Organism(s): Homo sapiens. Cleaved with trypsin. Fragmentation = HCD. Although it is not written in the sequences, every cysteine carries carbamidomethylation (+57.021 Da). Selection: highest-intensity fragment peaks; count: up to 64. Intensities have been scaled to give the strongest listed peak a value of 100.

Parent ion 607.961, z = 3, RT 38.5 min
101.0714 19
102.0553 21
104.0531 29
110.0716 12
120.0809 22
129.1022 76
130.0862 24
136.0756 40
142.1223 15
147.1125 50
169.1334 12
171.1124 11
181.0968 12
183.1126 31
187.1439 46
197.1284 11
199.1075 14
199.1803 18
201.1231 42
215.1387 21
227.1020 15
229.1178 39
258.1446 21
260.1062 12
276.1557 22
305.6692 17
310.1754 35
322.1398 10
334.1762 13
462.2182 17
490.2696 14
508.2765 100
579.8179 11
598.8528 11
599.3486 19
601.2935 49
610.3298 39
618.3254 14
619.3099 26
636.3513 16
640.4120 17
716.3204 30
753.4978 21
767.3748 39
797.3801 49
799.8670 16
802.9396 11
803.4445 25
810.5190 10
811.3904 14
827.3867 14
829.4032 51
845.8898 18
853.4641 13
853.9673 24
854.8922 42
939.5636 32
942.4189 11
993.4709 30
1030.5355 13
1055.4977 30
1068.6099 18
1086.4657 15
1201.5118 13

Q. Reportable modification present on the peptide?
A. Modifications to report: none.

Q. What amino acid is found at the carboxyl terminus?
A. It is lysine (K).

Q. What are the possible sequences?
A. LDTLRDDPEMQPTYK (99%)

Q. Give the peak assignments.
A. 147.1125 y1, 310.1754 y2, 508.2765 y4, 767.3748 y6, 993.4709 y8, 797.3801 y13++, 854.8922 y14++, 229.1178 b2, 599.3486 b5, 829.4032 b7, 1055.4977 b9, 129.1022 y1-H2O, 130.0862 y1-NH3, 490.2696 y4-H2O, 618.3254 y5-H2O, 619.3099 y5-NH3, 845.8898 y14-H2O++, 811.3904 b7-H2O, 201.1231 a2, 171.1124 PT-CO internal, 181.0968 PT-H2O internal, 187.1439 TL-CO internal, 197.1284 TL-H2O internal, 199.1075 PT internal, 215.1387 TL internal, 227.1020 PE internal, 260.1062 MQ internal, 101.0714 Q immonium, 102.0553 E immonium, 104.0531 M immonium, 136.0756 Y immonium

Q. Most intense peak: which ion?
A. The ion y4 accounts for m/z 508.2765: the last 4 residues (PTYK), charge 1+.

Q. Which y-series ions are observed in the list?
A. y1, y2, y4, y6, y8, y13 and y14.